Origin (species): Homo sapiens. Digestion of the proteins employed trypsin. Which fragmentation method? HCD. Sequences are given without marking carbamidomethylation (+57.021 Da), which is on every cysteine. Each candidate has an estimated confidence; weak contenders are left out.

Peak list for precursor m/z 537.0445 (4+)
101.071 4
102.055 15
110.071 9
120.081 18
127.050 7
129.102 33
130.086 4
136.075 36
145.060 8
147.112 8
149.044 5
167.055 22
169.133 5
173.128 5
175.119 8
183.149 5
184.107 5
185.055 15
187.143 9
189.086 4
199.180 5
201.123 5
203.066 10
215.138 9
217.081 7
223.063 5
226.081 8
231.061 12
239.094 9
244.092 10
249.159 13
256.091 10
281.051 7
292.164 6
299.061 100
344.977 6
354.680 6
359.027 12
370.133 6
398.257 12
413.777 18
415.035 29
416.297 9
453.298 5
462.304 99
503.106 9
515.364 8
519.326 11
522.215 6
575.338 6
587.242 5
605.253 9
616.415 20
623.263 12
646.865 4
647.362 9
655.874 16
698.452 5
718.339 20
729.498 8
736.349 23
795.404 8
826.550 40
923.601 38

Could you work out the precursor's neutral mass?
Neutral mass: 2144.149 Da; formula: (m/z − 1.00728) × 4.

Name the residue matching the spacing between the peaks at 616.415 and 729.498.
gap=113.083; residue=leucine or isoleucine (L/I); residue mass=113.084

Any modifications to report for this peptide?
Modifications to report: none.

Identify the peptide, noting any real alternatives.
DDYKTLVGSENPPLTVIRK 0.99

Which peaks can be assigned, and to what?
y8(2+) (462.30) | y7 (826.55) | y8 (923.60) | imm. Y (136.08) | y1-H2O (129.10) | b6 (736.35) | b6-H2O (718.34) | y5 (616.42) | y7(2+) (413.78) | y12(2+) (655.87) | imm. E (102.06) | b5 (623.26) | b2 (231.06) | y9(2+) (519.33) | int. EN (244.09) | a2 (203.07) | int. TL (215.14) | int. TL-CO (187.14) | b5-H2O (605.25) | y12-NH3(2+) (647.36) | y3 (416.30) | int. EN-H2O (226.08) | y6 (729.50) | y1 (147.11) | int. GS (145.06) | y4 (515.36) | int. GS-H2O (127.05) | int. SE (217.08) | int. YK (292.16) | b4 (522.22) | y10-NH3(2+) (575.34) | int. TV (201.12) | int. TV-CO (173.13) | y8-H2O(2+) (453.30) | y12-H2O(2+) (646.87) | int. SE-CO (189.09) | y1-NH3 (130.09)

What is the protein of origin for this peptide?
Ras GTPase-activating-like protein IQGAP2 (IQGAP2, Q13576), residues 768 to 786.

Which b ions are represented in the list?
b2, b4, b5 and b6.

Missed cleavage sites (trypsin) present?
Cleavage was missed after K4 and R18, for a total of 2.